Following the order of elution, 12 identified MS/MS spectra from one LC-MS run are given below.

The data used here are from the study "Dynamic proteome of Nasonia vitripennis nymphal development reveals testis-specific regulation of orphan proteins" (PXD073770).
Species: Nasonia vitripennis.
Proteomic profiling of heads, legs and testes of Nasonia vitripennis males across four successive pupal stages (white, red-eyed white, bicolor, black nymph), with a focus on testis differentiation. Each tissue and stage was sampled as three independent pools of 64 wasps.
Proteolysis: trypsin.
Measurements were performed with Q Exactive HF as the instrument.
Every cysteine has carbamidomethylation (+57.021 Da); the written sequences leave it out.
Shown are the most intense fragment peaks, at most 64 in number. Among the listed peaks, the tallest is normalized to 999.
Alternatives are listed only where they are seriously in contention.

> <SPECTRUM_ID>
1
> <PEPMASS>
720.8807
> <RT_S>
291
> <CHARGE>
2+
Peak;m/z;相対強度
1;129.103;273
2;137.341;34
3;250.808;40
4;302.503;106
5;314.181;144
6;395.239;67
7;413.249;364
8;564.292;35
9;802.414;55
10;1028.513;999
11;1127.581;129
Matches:
- NAKVPEKQEQNR - fairly high
Elemental formula: C59H101N21O21; Species: Nasonia vitripennis
Interpreted peaks:
- b3, 314.181
- b4-H2O, 395.239
- b4, 413.249
- y9 2+, 564.292
- y6, 802.414
- y8, 1028.513
- y9, 1127.581

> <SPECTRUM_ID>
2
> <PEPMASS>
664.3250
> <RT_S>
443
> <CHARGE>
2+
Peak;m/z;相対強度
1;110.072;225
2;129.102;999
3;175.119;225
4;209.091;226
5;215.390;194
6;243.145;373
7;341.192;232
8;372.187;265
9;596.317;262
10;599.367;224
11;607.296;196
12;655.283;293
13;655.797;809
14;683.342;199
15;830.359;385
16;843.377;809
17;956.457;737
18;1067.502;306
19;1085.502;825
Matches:
- NKELCSGPTHGK - high
Elemental formula: C54H90N18O19S; Species: Nasonia vitripennis
Interpreted peaks:
- Imm-H, 110.072
- y1-H2O, 129.102
- b2, 243.145
- y3, 341.192
- b3, 372.187
- y6, 596.317
- y11 2+, 607.296
- y7, 683.342
- y8, 843.377
- y9, 956.457
- y10-H2O, 1067.502
- y10, 1085.502

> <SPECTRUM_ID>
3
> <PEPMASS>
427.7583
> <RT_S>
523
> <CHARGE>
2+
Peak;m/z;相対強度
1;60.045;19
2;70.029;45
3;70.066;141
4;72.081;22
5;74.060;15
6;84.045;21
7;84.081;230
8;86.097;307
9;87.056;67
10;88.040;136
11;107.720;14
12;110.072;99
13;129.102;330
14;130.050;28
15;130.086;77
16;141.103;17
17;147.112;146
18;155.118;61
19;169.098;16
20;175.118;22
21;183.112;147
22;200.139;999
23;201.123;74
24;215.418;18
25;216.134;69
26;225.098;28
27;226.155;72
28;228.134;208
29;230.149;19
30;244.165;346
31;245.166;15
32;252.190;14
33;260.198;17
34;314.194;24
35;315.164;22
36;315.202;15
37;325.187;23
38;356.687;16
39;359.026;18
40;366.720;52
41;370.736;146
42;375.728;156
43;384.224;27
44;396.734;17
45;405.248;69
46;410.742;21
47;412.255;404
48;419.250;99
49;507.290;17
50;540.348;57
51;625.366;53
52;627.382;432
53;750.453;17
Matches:
- NLSKPAPK - high
Elemental formula: C38H67N11O11; Species: Nasonia vitripennis
Interpreted peaks:
- Imm-S, 60.045
- Imm-P, 70.066
- Imm-K-NH3, 84.081
- Imm-L/I, 86.097
- a1, 87.056
- y1-H2O, 129.102
- y1-NH3, 130.086
- internal PA-CO, 141.103
- y1, 147.112
- internal PA, 169.098
- internal LS-H2O, 183.112
- a2, 200.139
- internal LS, 201.123
- internal SK, 216.134
- y2-H2O, 226.155
- b2, 228.134
- y2, 244.165
- y6 2+, 314.194
- b3, 315.164
- y3, 315.202
- y7 2+, 370.736
- internal SKPA, 384.224
- y4, 412.255
- y5, 540.348
- y6, 627.382

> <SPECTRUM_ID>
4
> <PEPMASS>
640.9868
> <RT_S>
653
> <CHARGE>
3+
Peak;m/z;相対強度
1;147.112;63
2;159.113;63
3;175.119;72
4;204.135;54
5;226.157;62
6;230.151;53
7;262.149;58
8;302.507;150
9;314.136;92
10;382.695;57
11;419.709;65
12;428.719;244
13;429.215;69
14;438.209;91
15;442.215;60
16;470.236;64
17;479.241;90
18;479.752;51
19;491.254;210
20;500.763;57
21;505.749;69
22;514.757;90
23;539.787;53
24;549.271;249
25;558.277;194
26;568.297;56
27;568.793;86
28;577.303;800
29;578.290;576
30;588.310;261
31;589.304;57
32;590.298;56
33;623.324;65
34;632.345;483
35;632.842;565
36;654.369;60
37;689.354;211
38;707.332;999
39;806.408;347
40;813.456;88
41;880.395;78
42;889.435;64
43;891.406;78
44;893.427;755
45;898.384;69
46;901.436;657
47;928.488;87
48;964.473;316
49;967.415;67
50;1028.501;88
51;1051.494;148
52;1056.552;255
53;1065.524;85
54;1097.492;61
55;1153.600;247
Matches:
- RKPSANSDTASVESTQSR - high
Elemental formula: C75H129N27O32; Species: Nasonia vitripennis
Interpreted peaks:
- y1, 175.119
- internal KP, 226.157
- y2, 262.149
- b8-H2O 2+, 419.709
- b8 2+, 428.719
- y8-H2O 2+, 438.209
- b9-H2O 2+, 470.236
- b9 2+, 479.241
- y4, 491.254
- b10-H2O 2+, 505.749
- b10 2+, 514.757
- b11-H2O 2+, 549.271
- b11 2+, 558.277
- y5, 578.290
- b6, 654.369
- y6, 707.332
- y7, 806.408
- y8, 893.427
- y9, 964.473
- b10, 1028.501
- y10, 1065.524

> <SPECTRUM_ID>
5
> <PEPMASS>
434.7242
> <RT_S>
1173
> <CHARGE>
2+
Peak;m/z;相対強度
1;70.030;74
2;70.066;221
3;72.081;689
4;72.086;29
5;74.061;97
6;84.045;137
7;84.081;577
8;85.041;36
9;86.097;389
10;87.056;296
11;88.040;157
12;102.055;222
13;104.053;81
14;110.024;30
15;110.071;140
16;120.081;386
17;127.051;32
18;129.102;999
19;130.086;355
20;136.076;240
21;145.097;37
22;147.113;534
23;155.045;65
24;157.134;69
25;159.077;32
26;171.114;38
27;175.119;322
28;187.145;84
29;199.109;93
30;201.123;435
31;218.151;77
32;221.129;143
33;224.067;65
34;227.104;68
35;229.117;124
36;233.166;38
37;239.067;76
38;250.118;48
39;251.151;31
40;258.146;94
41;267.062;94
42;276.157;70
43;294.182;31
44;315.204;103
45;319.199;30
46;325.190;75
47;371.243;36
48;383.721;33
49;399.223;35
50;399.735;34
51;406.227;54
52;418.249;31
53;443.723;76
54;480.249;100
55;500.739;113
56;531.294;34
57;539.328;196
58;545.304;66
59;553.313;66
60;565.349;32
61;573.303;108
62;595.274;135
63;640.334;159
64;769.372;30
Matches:
- VESFSTAK - high
Elemental formula: C38H61N9O14; Species: Nasonia vitripennis
Interpreted peaks:
- Imm-V, 72.081
- Imm-T, 74.061
- Imm-E-H2O, 84.045
- Imm-K-NH3, 84.081
- Imm-E, 102.055
- Imm-F, 120.081
- y1-H2O, 129.102
- y1-NH3, 130.086
- y1, 147.113
- a2, 201.123
- y2, 218.151
- b2, 229.117
- y3, 319.199
- y4, 406.227
- y6, 640.334
- y7, 769.372

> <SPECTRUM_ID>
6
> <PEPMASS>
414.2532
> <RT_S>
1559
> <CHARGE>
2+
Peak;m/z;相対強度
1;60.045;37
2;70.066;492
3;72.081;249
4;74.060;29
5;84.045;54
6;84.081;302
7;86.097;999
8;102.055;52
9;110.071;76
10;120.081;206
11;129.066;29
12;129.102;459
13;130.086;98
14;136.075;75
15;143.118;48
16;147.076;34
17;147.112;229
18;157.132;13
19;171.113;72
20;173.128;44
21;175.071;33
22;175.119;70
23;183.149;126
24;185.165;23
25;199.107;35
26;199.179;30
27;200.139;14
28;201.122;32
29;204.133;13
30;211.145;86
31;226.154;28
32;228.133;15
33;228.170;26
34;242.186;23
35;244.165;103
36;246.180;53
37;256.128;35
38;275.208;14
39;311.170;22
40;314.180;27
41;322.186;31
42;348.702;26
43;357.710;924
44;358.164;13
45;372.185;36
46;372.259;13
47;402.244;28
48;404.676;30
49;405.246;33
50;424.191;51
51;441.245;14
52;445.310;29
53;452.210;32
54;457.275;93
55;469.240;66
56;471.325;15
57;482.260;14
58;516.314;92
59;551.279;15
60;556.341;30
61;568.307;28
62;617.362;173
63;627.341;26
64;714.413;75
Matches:
- LPTGNVVK - high
Elemental formula: C37H66N10O11
Interpreted peaks:
- Imm-P, 70.066
- Imm-V, 72.081
- Imm-T, 74.060
- Imm-K-NH3, 84.081
- Imm-L/I, 86.097
- y1-H2O, 129.102
- y1-NH3, 130.086
- y1, 147.112
- internal PT-CO, 171.113
- a2, 183.149
- internal PT, 199.107
- b2, 211.145
- y2-H2O, 228.170
- y2, 246.180
- internal PTG, 256.128
- y7-H2O 2+, 348.702
- y7 2+, 357.710
- internal TGNV, 372.185
- parent-H2O 2+, 405.246
- internal PTGNV, 469.240
- y5, 516.314
- internal PTGNVV, 568.307
- y6, 617.362
- y7, 714.413

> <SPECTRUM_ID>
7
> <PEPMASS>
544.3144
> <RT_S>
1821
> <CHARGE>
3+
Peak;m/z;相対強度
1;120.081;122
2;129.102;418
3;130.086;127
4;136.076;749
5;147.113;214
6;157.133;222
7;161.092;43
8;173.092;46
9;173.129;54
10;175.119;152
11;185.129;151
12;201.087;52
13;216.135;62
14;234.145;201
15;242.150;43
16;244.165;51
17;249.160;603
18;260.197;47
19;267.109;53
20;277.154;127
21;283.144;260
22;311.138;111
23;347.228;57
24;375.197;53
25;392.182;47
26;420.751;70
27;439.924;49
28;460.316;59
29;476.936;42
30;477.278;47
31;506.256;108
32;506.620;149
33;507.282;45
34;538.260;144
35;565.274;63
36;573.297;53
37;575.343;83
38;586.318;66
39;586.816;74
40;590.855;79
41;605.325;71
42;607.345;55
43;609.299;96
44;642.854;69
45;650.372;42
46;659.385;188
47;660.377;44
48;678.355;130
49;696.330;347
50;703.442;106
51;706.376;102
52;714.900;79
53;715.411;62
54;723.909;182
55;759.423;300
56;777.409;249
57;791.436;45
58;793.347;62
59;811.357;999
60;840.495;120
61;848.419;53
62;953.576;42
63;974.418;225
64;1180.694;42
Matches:
- IAEHNLLHKDILSK - high
Elemental formula: C73H123N21O21; Species: Nasonia vitripennis
Interpreted peaks:
- y1-H2O, 129.102
- y1-NH3, 130.086
- y1, 147.113
- a2, 157.133
- b2, 185.129
- y2-H2O, 216.135
- y2, 234.145
- b5 2+, 283.144
- y3, 347.228
- y7 2+, 420.751
- y11 3+, 439.924
- y4, 460.316
- y13 3+, 506.620
- b5, 565.274
- y5, 575.343
- b10 2+, 586.318
- b10 2+ 13C, 586.816
- y10 2+, 590.855
- b11 2+, 642.854
- y11-H2O 2+, 650.372
- y11 2+, 659.385
- b6, 678.355
- y6, 703.442
- y12-H2O 2+, 714.900
- y12 2+, 723.909
- y13 2+, 759.423
- b7, 791.436
- y7, 840.495
- y8, 953.576
- y10, 1180.694
Likely also present: YFATVGGSASK, 2+, precursor 544.27. Ions: b2 311.138, y6 506.256, y7 605.325, b7 696.330, y8 706.376, y9 777.409

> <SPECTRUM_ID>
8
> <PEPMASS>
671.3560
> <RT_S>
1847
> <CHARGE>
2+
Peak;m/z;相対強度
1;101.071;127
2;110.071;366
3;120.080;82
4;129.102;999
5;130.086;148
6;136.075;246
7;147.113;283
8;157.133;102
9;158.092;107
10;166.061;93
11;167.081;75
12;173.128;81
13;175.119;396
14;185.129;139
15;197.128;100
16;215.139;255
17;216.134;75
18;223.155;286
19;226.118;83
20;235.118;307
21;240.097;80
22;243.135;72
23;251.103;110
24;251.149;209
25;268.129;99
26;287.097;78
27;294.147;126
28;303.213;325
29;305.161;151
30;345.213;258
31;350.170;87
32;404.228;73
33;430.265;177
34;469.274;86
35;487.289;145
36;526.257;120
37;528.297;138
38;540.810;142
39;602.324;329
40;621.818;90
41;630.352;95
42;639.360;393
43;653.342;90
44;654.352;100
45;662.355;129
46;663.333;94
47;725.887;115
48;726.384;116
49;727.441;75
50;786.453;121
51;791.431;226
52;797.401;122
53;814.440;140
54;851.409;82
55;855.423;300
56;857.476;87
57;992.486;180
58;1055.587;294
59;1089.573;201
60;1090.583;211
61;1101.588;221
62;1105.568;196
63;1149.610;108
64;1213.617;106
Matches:
- KSGTLPLSTYM(ox)K - fairly high
Elemental formula: C59H100N14O19S; Species: Nasonia vitripennis
Interpreted peaks:
- y1-H2O, 129.102
- y1-NH3, 130.086
- Imm-Y, 136.075
- y1, 147.113
- b2, 216.134
- y2, 294.147
- b5-H2O, 469.274
- b5, 487.289
- parent-CH4SO 2+, 639.360
- parent-H2O 2+, 662.355
- y7-CH4SO, 791.431
- y7, 855.423
- y11-CH4SO, 1149.610
- y11, 1213.617

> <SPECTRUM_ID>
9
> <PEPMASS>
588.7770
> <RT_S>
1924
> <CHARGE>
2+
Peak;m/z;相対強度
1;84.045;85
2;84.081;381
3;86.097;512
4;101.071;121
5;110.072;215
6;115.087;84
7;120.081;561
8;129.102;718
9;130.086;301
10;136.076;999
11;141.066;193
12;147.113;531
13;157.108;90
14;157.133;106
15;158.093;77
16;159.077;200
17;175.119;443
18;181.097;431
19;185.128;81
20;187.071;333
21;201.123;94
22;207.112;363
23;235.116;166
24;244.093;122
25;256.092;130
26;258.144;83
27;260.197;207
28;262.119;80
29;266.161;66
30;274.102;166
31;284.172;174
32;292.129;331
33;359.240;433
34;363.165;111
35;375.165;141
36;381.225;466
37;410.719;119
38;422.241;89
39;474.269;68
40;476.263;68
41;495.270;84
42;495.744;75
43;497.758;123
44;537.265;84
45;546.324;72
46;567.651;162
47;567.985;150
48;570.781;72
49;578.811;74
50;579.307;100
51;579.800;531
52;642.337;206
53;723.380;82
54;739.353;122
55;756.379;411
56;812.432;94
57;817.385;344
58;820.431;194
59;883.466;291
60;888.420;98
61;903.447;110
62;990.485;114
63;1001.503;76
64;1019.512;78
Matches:
- ADSFNFNPHK - high
Elemental formula: C53H73N15O16
Interpreted peaks:
- Imm-K-NH3, 84.081
- Imm-H, 110.072
- Imm-F, 120.081
- y1-H2O, 129.102
- y1-NH3, 130.086
- y1, 147.113
- a2, 159.077
- b2, 187.071
- b3-H2O, 256.092
- y2-H2O, 266.161
- b3, 274.102
- y2, 284.172
- y3, 381.225
- y4, 495.270
- y8 2+, 495.744
- y5, 642.337
- y6-NH3, 739.353
- y6, 756.379
- y7, 903.447
- y8, 990.485
Likely also present: RGVYPEDALR, 2+, precursor 588.31. Ions: y1 175.119, y3 359.240, y4 474.269, b4 476.263, b7 817.385, b8 888.420, b9 1001.503, y9 1019.512

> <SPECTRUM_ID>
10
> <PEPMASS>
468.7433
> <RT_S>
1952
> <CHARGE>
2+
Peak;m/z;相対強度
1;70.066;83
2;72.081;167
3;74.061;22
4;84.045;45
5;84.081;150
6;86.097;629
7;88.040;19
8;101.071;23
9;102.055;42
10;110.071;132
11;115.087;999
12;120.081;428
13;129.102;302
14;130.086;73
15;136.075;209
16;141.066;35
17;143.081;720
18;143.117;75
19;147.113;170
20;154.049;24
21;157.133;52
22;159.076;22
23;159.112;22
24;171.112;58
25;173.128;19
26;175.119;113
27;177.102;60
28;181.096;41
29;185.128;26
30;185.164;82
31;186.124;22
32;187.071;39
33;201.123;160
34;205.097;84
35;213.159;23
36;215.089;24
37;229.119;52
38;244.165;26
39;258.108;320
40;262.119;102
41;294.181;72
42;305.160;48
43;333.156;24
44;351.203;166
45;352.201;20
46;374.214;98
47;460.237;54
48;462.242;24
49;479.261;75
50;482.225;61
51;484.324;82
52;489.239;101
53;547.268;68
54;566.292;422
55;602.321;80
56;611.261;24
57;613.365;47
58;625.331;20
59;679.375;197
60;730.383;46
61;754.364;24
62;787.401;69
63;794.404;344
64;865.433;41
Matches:
- AADLSQGFK - high
Elemental formula: C41H65N11O14
Interpreted peaks:
- Imm-Q-NH3, 84.045
- Imm-K-NH3, 84.081
- Imm-L/I, 86.097
- Imm-D, 88.040
- Imm-Q, 101.071
- a2, 115.087
- Imm-F, 120.081
- y1-H2O, 129.102
- y1-NH3, 130.086
- b2, 143.081
- y1, 147.113
- internal AD-CO, 159.076
- internal LS-CO, 173.128
- internal AD, 187.071
- internal LS, 201.123
- internal DL, 229.119
- b3, 258.108
- y2, 294.181
- y3, 351.203
- y4, 479.261
- y5, 566.292
- y6, 679.375
- y7, 794.404
- y8, 865.433
Likely also present: FGGALDGAAR, 2+, precursor 467.74. Ions: y1 175.119, b2 205.097, b3 262.119, b4 333.156, y4 374.214, y5 489.239, y6 602.321, y8 730.383, y9 787.401

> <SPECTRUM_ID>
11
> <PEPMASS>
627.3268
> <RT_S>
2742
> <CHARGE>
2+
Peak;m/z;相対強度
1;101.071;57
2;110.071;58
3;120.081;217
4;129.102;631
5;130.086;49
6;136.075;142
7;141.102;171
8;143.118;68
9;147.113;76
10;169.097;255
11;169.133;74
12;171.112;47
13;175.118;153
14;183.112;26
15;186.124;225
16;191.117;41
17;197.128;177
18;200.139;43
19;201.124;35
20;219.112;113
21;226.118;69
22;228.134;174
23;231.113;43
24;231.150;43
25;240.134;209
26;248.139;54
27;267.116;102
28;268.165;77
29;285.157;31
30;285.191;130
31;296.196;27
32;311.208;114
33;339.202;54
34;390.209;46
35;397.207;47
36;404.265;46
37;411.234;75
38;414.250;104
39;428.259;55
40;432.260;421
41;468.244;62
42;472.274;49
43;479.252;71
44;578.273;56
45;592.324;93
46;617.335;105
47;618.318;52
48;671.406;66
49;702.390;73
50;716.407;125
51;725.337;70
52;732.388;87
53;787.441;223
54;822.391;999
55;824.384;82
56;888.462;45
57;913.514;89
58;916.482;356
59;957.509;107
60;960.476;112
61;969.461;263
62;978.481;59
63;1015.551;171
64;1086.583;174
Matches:
- VGKFPFMANSR - high
Elemental formula: C57H88N16O14S; Species: Nasonia vitripennis
Interpreted peaks:
- Imm-F, 120.081
- a2, 129.102
- y1, 175.118
- b3-NH3, 268.165
- b3, 285.191
- a4, 404.265
- b4-H2O, 414.250
- b4, 432.260
- y5, 578.273
- parent-H2O 2+, 618.318
- y6, 725.337
- y7, 822.391
- y8, 969.461
Likely also present: APAVEAVNLTGGR, 2+, precursor 627.84. Ions: b2 169.097, b3 240.134, b4 339.202, y4 390.209, b5 468.244, y6 617.335, y7 716.407, y8 787.441, y9 916.482, y10 1015.551, y11 1086.583

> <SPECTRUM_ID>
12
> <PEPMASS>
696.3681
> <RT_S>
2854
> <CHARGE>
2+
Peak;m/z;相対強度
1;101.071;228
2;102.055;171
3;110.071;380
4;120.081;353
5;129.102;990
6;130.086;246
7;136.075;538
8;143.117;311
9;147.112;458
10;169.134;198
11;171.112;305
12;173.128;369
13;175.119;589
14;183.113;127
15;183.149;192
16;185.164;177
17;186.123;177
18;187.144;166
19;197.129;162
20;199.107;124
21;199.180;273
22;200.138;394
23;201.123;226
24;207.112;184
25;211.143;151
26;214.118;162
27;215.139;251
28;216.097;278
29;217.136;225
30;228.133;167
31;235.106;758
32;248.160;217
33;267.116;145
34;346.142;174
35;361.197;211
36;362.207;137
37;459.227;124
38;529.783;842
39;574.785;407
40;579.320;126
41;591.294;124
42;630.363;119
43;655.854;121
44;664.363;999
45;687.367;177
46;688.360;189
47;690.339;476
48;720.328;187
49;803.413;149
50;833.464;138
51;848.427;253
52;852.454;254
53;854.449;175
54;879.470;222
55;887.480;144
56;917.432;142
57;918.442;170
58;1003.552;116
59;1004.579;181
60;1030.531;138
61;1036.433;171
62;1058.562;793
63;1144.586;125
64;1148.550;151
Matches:
- YAVPLKETEWR - high
Elemental formula: C65H98N16O18
Interpreted peaks:
- Imm-E, 102.055
- Imm-Y, 136.075
- y1, 175.119
- a2, 207.112
- b2, 235.106
- y2, 361.197
- y8 2+, 529.783
- y9 2+, 579.320
- y4, 591.294
- parent-H2O 2+, 687.367
- y5, 720.328
- y6, 848.427
- y8, 1058.562